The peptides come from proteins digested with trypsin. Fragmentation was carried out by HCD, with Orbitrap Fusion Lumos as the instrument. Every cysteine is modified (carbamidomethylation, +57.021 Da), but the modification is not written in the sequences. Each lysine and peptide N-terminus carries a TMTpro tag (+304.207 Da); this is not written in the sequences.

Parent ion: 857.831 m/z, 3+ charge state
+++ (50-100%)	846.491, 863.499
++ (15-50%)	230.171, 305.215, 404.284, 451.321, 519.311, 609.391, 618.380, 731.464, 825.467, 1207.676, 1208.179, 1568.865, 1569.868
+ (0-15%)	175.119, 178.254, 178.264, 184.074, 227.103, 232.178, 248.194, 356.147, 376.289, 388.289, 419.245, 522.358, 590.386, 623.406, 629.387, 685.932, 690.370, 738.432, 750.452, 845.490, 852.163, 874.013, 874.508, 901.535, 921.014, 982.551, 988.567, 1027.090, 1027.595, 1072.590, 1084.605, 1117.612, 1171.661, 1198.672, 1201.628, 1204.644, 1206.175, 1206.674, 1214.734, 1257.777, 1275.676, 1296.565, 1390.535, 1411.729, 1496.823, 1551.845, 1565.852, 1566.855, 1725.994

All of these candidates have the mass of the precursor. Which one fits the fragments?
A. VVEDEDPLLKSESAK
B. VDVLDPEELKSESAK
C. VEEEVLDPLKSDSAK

Best fit: B
Matched b and y ions: 12 for A, 22 for B and 5 for C.

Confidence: 99%
Assigned peaks:
| m/z | ion |
|---|---|
| 846.491 | b(5) |
| 863.499 | y(10)^2 |
| 519.311 | b(2) |
| 451.321 | y(1) |
| 825.467 | y(5) |
| 404.284 | b(1) |
| 618.380 | b(3) |
| 305.215 | intact tag |
| 609.391 | y(3) |
| 731.464 | b(4) |
| 522.358 | y(2) |
| 376.289 | a(1) |
| 629.387 | y(6)^2 |
| 901.535 | int(PEELK) |
| 1725.994 | y(10) |
| 738.432 | y(4) |
| 685.932 | y(7)^2 |
| 1201.628 | b(8) |
| 874.508 | b(10)^2 iso1 |
| 1257.777 | y(6) |
| 1027.595 | y(13)^2 iso1 |
| 921.014 | y(11)^2 |
| 750.452 | y(8)^2 |
| 852.163 | p-17^3 |
| 874.013 | b(10)^2 |
| 988.567 | int(PEELKS) |
| 1072.590 | b(7) |
| 356.147 | int(PEE) |
| 1084.605 | y(14)^2 |
| 590.386 | a(3) |
| 227.103 | int(PE) |
| 1027.090 | y(13)^2 |